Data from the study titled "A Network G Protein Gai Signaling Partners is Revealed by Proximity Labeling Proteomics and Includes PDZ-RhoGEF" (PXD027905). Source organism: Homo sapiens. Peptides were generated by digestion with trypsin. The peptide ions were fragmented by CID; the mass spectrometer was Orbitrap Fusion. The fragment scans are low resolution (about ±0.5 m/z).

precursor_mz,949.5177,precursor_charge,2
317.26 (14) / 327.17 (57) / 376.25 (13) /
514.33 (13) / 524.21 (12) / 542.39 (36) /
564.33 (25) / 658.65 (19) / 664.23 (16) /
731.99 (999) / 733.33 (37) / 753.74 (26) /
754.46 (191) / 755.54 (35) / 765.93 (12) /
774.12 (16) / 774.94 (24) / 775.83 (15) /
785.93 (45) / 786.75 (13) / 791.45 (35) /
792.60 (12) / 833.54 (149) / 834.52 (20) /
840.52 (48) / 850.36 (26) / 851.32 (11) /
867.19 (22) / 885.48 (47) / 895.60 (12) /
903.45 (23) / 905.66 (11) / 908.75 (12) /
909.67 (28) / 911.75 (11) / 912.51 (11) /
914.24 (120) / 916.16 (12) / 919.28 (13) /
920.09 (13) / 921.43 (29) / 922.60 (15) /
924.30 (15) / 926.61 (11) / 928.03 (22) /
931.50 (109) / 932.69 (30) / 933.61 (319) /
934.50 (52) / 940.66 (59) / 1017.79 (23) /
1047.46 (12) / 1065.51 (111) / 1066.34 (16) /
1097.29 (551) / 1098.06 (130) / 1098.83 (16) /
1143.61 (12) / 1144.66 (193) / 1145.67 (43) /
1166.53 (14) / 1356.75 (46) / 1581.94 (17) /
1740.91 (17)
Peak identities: {"b7-NH3": 933.61, "y9": 1144.66, "b5": 754.46, "y6": 833.54, "b8": 1065.51, "y7-NH3": 931.50, "precursor-H2O^2": 940.66, "b7-NH3 13C": 934.50, "y11": 1356.75, "y9 13C": 1145.67, "b3": 542.39, "b5 13C": 755.54, "y13^2": 791.45, "y7-NH3 13C": 932.69, "y3": 564.33, "b8 13C": 1066.34, "b1": 317.26}
Potential peptides:
  [+229.1629]-SPQPDPVDTPASTK[+229.1629] (0.99)
Theoretical neutral mass: 1897.0199 Da
Cleavages seen: 5 of 13
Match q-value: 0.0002
Source protein: Proliferation marker protein Ki-67 (MKI67, P46013)
Position in protein: 2344-2357
Protein's organism: Homo sapiens
Neutral mass: 1897.021 Da